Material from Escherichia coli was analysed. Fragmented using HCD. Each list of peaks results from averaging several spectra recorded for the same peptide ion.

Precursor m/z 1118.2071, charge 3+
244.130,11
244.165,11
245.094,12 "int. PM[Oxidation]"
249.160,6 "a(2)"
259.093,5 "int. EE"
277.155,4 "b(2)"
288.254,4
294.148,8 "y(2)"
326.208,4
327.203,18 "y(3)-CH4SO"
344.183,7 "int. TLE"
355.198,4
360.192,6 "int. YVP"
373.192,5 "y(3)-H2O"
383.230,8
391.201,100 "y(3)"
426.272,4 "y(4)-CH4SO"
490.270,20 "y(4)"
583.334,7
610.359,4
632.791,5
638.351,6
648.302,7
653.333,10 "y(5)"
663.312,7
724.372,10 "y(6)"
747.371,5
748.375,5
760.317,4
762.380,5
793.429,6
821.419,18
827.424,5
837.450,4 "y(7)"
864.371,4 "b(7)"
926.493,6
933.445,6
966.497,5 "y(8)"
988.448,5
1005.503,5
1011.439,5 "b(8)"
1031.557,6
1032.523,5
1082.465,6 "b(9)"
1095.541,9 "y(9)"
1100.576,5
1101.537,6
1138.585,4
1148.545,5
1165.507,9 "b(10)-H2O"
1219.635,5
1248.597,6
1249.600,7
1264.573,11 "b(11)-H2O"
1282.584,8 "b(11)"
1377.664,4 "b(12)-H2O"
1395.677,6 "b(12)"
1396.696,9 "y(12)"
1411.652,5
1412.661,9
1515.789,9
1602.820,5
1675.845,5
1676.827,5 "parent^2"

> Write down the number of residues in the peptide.
A total of 29 residues.

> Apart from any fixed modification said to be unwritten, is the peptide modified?
Yes, record oxidation on M28.

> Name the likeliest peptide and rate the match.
{"YLDIDEDFATVLVEEGFSTLEELAYVPM[Oxidation]K": "99%"}

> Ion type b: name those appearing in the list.
b2, b7, b8, b9, b11 and b12.